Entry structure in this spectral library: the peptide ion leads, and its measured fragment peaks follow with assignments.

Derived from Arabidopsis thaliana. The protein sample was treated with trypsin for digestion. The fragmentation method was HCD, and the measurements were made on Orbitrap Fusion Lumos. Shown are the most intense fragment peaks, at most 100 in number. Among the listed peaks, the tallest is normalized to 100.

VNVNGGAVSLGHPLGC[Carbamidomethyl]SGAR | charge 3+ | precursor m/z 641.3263
169.097 14.6
171.112 20.0
173.091 24.6
175.118 29.0 y1
178.356 18.1
183.148 15.2
186.123 24.2 a2
187.144 24.2
197.091 13.2 b2-NH3
211.143 6.6
214.118 84.9 b2
215.139 9.7
217.133 11.9
221.091 12.2
245.128 9.4
246.155 13.1 y2
251.102 11.8
268.166 6.9 int(PLG)
277.118 7.0
300.158 7.5
309.130 8.0
313.186 9.9 b3
334.177 8.6
397.208 7.9
417.161 9.6
431.271 6.7
477.729 7.9 y9²⁺
506.245 7.4 y10²⁺
554.776 18.8
577.302 13.2
590.292 13.3
598.366 22.7
604.304 9.7
604.556 13.3
606.300 22.5 y12²⁺
607.264 14.9 y6
620.335 25.1
624.342 13.1
631.820 7.7
632.311 11.1
635.982 9.9
655.834 15.0 y13²⁺
660.808 6.9
673.349 8.6
674.361 8.4
679.351 8.5
687.853 43.9
691.859 7.2
719.866 13.0 y15²⁺
720.357 14.7
723.332 14.5
723.834 18.1
724.345 19.2
729.365 8.4
735.359 18.5
747.381 7.2
748.377 51.9 y16²⁺
764.407 20.0
765.406 33.4
773.052 8.4
773.380 16.0
788.382 9.9
788.867 8.3
789.380 19.0
793.387 8.8
796.881 13.0 y17-NH3²⁺
801.379 13.0
801.884 19.9 b17-NH3²⁺
805.397 44.5 y17²⁺
816.420 13.0
817.400 100.0 y8
844.398 10.1
846.430 10.1 y18-NH3²⁺
853.414 7.7
854.930 18.9 y18²⁺
858.408 7.8
859.924 6.9
861.460 16.2
863.472 7.1
864.470 17.6
875.423 15.7
876.422 26.5
876.943 7.1
909.442 9.2
917.439 7.7
917.942 9.6
944.453 6.6
946.471 11.6
947.461 28.1
952.962 20.1
965.470 7.8
974.551 8.4
979.500 25.3
1011.475 30.3 y10
1066.515 12.1
1102.561 10.6
1103.034 7.8
1108.540 27.5
1124.553 12.8 y11
1211.589 23.9 y12
Probability correct: 0.99

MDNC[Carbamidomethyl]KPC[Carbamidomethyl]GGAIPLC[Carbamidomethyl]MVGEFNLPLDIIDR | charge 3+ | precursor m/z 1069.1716
175.118 26.3 y1
178.347 8.2
183.148 13.9 int(IP-CO)
201.123 2.5 int(LD-CO)
211.143 15.5 int(IP)
213.086 2.5
228.170 4.3
229.118 2.9 int(LD)
258.090 4.4 int(PC[Carbamidomethyl])
262.118 6.2 int(FN)
264.083 4.2 int(C[Carbamidomethyl]M-CO)
274.123 2.4 int(LC[Carbamidomethyl])
275.081 3.2 int(NC[Carbamidomethyl])
280.165 13.8
289.133 4.1 int(C[Carbamidomethyl]K)
290.145 7.0 y2
292.078 9.6 int(C[Carbamidomethyl]M)
326.170 8.1 int(PLD)
343.180 6.8
346.118 2.5 int(C[Carbamidomethyl]GGA)
361.116 3.8 b3
371.174 37.3 int(PLC[Carbamidomethyl])
372.132 2.8 int(PC[Carbamidomethyl]GG)
378.143 5.4
391.148 7.4 int(C[Carbamidomethyl]MV)
403.172 3.1
403.230 11.1 y3
411.205 4.9
411.261 2.9
415.186 3.1
421.240 3.2 y7²⁺
439.255 6.4 int(LPLD)
443.170 15.5 int(PC[Carbamidomethyl]GGA)
474.221 5.0
493.155 3.3 a4
502.215 17.7 int(PLC[Carbamidomethyl]M)
514.260 3.1
516.314 32.4 y4
521.147 10.4 b4
528.259 6.8
546.209 3.9 b10²⁺
556.255 18.6 int(PC[Carbamidomethyl]GGAI)
561.264 4.7
571.267 5.0
573.289 7.8
601.285 11.9 int(PLC[Carbamidomethyl]MV)
614.317 2.4 y5-NH3
631.340 9.0 y5
632.215 3.1 b5-NH3
639.328 3.1
649.242 6.1 b5
651.274 3.2 b12²⁺
658.309 4.2 int(PLC[Carbamidomethyl]MVG)
667.363 3.8 int(PLDIID)
684.352 15.5
687.413 4.0
720.369 3.1
727.382 2.5
731.297 3.7
744.429 3.4 y6
762.326 2.4
787.346 7.1
787.833 3.2 b14²⁺
824.462 4.2
841.479 100.0 y7
844.382 5.6
845.359 3.5
934.398 2.4
954.562 20.3 y8
958.426 4.8
972.549 3.1
1048.460 3.3
1051.574 4.2 y9-NH3
1052.553 3.0
1073.407 2.5 b10-H2O
1091.411 15.4 b10
1161.540 4.7
1175.597 3.2
1176.500 8.5 a11
1187.468 4.8 b11-NH3
1204.493 55.2 b11
1215.672 30.5 y10
1242.518 2.8
1277.659 7.1
1326.693 2.9 y11-H2O
1344.716 12.4 y11
1356.700 3.3
1357.183 3.1
1378.713 2.9
1383.704 2.9
1384.707 6.6 y12-NH3
1401.735 64.5 y12
1404.731 3.0
1414.647 6.1
1448.731 5.2
1449.727 5.2
1500.806 18.1 y13
1631.838 8.9 y14
1633.828 2.7
1791.868 3.8 y15
Probability correct: 0.99

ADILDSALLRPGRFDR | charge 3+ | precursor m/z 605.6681
147.113 8.1
155.082 11.7 int(PG)
159.077 11.8 a2
159.092 4.8
171.150 15.7
175.119 60.5 y1
178.355 4.8
183.150 8.0
187.072 16.4 b2
199.145 6.0
199.181 8.5
201.124 11.4 int(DI-CO)
211.144 10.2
212.103 16.8
229.119 6.6 int(DI)
234.145 10.3
255.146 9.8
272.161 8.1 a3
283.141 14.1
300.156 39.3 b3
322.188 5.3
374.199 4.9 y6²⁺
429.915 36.6
454.231 13.2
505.953 10.9 y13³⁺
508.794 4.8 y8²⁺
543.647 74.5 y14³⁺
545.238 13.3
552.279 7.6
556.328 4.9 y9-H2O²⁺
556.821 6.0 y9-NH3²⁺
557.314 6.6
581.990 21.1 y15³⁺
587.295 4.9
591.849 6.4 y10-H2O²⁺
592.346 7.3 y10-H2O²⁺+i
597.303 24.5
599.665 13.7 precursor-H2O³⁺
613.863 7.1
614.360 9.8
614.844 8.3
615.329 4.4
625.276 6.0
626.854 6.5
635.364 41.6 y11-H2O²⁺
635.863 44.3 y11-H2O²⁺+i
644.370 23.3 y11²⁺
651.348 12.1
664.368 35.7
671.370 8.6
671.869 13.3
680.873 7.1
683.874 5.4
684.367 16.5
685.352 5.6
692.878 84.2 y12-H2O²⁺
693.376 88.6 y12-NH3²⁺
701.883 43.9 y12²⁺
713.375 4.7
727.909 7.8
728.410 14.0
729.390 5.7
737.414 7.6
740.414 9.5
740.910 16.9
749.419 96.1 y13-H2O²⁺
749.919 100.0 y13-NH3²⁺
750.910 10.2
758.425 49.3 y13²⁺
779.396 5.7
780.396 6.4
785.438 4.5
786.361 10.1
797.451 4.7
805.962 21.3 y14-H2O²⁺
806.460 23.9 y14-NH3²⁺
814.967 9.7 y14²⁺
820.943 14.9 b15²⁺
821.446 18.6 b15²⁺+i
829.947 5.1
863.474 13.0 y15-H2O²⁺
863.975 16.1 y15-NH3²⁺
872.480 6.7 y15²⁺
888.483 16.6
926.461 5.8
927.465 8.2
936.481 10.4
998.524 5.5
1054.514 5.5
1055.524 9.5
1086.477 4.8
1111.546 11.3
1112.544 25.5
1113.568 10.6
1114.589 4.4
1226.709 9.2
1227.714 9.4
1228.656 11.8
1249.537 5.0
1341.726 10.1
Probability correct: 0.99